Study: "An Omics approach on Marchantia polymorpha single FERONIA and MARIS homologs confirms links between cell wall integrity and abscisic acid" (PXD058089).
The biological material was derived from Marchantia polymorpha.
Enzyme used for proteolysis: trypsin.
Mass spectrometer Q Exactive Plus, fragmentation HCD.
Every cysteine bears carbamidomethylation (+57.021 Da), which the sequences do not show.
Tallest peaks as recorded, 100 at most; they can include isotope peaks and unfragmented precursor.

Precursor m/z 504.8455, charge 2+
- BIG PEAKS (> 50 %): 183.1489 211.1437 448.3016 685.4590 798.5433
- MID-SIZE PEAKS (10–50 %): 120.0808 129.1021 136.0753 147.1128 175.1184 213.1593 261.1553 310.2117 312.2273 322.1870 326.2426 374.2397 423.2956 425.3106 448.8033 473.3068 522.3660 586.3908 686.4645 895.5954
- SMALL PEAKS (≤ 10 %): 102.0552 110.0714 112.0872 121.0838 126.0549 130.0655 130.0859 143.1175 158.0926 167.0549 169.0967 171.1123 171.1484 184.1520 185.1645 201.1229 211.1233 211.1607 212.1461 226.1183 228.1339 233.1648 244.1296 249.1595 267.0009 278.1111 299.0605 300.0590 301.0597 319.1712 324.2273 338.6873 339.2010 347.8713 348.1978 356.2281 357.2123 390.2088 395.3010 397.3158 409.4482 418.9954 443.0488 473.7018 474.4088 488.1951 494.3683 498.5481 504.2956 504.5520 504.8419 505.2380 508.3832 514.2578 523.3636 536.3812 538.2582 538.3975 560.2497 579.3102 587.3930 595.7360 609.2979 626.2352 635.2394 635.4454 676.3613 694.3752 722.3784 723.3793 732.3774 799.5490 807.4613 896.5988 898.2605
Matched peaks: 147.1128 y1, 261.1553 y2, 374.2397 y3, 473.3068 y4, 586.3908 y5, 685.4590 y6, 798.5433 y7, 895.5954 y8, 448.3016 y8++, 211.1437 b2, 324.2273 b3, 423.2956 b4, 536.3812 b5, 635.4454 b6, 129.1021 y1-H2O, 130.0859 y1-NH3, 244.1296 y2-NH3, 356.2281 y3-H2O, 357.2123 y3-NH3, 183.1489 a2, 395.3010 a4, 508.3832 a5, 504.8419 precursor++, 185.1645 internal IV-CO, 213.1593 internal IV, 228.1339 internal IN, 310.2117 internal PIV, 312.2273 internal VLV, 326.2426 internal IVL, 425.3106 internal IVLV, 522.3660 internal PIVLV, 184.1520 a2 M+1, 212.1461 b2 M+1, 448.8033 y8++ M+1, 587.3930 y5 M+1, 686.4645 y6 M+1, 799.5490 y7 M+1, 896.5988 y8 M+1
Matches:
  LPIVLVINK	almost certain, 99%
Elemental formula: C49H89N11O11 | Explained intensity: 78% | Bonds covered: 8 of 8 | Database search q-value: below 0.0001 | Protein: SNU114 homolog (MARPO_0008s0107, A0A2R6XMT2) | Protein's organism: Marchantia polymorpha | Measured neutral mass: 1007.676 Da